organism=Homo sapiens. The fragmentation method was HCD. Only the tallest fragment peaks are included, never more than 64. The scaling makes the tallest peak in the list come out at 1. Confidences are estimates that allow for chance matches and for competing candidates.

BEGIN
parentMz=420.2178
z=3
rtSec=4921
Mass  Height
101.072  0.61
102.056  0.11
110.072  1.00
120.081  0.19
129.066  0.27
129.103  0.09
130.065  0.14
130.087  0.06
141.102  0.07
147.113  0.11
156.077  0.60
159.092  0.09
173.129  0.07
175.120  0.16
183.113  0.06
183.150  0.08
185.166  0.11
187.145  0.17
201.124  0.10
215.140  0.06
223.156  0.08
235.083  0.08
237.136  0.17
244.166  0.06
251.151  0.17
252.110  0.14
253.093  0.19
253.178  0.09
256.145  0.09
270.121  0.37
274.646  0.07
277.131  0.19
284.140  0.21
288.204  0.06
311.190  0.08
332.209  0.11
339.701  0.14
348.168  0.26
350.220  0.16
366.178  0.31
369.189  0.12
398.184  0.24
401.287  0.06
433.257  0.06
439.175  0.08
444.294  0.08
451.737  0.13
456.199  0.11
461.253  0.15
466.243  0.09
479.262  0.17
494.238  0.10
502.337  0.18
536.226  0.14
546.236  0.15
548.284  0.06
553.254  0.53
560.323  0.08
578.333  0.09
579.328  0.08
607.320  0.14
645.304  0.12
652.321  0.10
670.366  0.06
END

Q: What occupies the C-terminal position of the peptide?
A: Histidine (H).

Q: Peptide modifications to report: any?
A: No reportable modification.

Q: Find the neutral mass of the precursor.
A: Take the m/z, subtract 1.00728, multiply what remains by 3, and you get 1257.632 Da.

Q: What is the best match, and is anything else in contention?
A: GAEVHLVPWNH (confident)

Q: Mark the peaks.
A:
a2: 101.072
Imm-E: 102.056
Imm-H: 110.072
b2: 129.066
y1: 156.077
Imm-W: 159.092
int. HL-CO: 223.156
int. VH: 237.136
int. HL: 251.151
y2-H2O: 252.110
y2-NH3: 253.093
int. PW-CO: 256.145
y2: 270.121
y4 2+: 277.131
int. PW: 284.140
int. EVH-H2O: 348.168
int. VHL: 350.220
int. EVH: 366.178
int. PWN: 398.184
y3-NH3: 439.175
y7 2+: 451.737
y3: 456.199
a5: 466.243
int. EVHL: 479.262
b5: 494.238
y4-NH3: 536.226
y4: 553.254
a6: 579.328
b6: 607.320
y5: 652.321

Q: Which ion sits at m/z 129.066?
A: The ion b2 gives the peak at m/z 129.066; it corresponds to the first 2 residues (GA), charge 1+.